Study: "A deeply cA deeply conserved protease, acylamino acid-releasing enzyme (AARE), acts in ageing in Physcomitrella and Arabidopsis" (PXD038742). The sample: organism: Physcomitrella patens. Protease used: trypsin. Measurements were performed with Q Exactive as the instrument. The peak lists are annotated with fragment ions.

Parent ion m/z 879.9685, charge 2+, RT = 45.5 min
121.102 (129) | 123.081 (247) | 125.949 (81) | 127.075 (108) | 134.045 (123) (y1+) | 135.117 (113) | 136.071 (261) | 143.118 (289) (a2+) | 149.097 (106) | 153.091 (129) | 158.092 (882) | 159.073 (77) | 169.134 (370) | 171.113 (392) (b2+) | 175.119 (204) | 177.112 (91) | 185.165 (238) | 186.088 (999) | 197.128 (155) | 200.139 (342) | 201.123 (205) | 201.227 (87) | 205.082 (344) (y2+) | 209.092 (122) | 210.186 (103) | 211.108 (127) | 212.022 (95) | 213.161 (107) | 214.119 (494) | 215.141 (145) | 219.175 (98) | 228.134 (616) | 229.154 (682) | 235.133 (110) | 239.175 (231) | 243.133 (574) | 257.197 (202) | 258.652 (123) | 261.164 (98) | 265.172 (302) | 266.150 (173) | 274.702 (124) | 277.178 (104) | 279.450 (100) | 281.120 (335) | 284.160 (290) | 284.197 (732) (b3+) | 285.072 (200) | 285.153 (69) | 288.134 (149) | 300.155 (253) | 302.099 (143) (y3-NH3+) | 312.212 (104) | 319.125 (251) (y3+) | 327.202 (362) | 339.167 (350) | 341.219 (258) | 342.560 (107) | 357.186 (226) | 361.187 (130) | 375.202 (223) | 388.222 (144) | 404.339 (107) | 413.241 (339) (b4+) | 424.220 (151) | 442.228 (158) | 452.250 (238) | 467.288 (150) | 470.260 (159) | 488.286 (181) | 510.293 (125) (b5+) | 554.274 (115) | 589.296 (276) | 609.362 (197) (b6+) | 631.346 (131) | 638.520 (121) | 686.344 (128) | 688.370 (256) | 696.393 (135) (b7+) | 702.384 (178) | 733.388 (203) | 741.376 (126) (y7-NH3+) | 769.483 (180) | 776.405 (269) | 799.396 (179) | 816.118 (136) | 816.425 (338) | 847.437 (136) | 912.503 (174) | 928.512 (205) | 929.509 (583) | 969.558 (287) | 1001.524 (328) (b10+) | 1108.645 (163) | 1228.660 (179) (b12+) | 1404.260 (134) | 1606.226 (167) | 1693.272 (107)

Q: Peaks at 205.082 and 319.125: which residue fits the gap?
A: Observed 114.043, residue mass 114.043, matched to asparagine (N).

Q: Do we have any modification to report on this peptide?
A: No, nothing to report.

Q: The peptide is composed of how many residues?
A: 17 residues.

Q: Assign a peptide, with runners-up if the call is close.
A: GLIEPVSSAFINLVNAD (very high)

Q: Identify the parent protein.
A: D-3-phosphoglycerate dehydrogenase (LOC112288750, A0A2K1JUU3, Physcomitrium patens), residues 479 to 495; the same sequence is also encoded elsewhere (other genes: 2).

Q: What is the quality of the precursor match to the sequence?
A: The calculated value is m/z 879.9673, and the resulting error is +1.4 ppm.